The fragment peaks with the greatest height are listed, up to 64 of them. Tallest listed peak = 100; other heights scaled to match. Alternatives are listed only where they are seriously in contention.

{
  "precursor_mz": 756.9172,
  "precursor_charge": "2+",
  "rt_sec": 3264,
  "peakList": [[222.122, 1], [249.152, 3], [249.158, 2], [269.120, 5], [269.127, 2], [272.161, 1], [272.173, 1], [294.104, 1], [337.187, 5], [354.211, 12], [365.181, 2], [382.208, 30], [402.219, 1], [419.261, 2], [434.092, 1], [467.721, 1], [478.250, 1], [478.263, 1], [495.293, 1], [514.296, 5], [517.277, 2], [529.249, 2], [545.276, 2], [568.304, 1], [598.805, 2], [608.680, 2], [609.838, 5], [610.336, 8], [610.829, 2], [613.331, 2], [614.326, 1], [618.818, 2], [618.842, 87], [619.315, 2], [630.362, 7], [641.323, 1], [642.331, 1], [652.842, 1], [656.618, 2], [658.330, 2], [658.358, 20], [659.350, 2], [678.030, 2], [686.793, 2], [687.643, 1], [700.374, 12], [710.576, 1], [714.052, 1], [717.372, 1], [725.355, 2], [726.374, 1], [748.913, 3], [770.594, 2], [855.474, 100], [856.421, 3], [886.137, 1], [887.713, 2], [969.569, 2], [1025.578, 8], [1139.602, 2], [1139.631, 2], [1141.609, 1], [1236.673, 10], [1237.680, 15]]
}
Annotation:
- 272.17: y_2 +PR
- 514.30: y_4 +IE
- 855.47: y_7 +PMI
- 1025.58: y_9 +GI
- 1139.63: y_10 +N
- 1236.67: y_11 +P
- 618.84: y_11 2+
- 700.37: y_12 2+ +Y
- 545.28: b_5
- 658.36: b_6 +I
- 609.84: y_11-H2O 2+
- 610.34: y_11-NH3 2+
- 641.32: b_6-NH3
- 249.16: a_2
- 517.28: a_5
- 630.36: a_6
- 382.21: internal PNGI
- 1237.68: y_11 isotope
Match: LYPNGIPMIIEPR (confident, 99%)
Modified residues: none; Molecular formula: C70H113N17O18S; Calculated monoisotopic mass: 1511.8170 Da; Bond coverage: 8 of 12; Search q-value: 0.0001; Protein match: GTPase (NEF87_004676, A0ABY6I0P9); Species: Candidatus Lokiarchaeum; Precursor neutral mass: 1511.820 Da; Order not shown by the fragments: P7-I9, I10-E11, P12-R13

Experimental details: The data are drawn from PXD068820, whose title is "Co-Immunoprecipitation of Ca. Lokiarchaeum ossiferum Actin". Source species: Candidatus Lokiarchaeum ossiferum. Recorded for this sample: material: formaldehyde-crosslinked cell lysate; treatment: anti-Lokiactin antibody pull-down; extract: immunoprecipitation, on-bead digest. Proteolytic enzyme: trypsin. Spectra were acquired on timsTOF HT.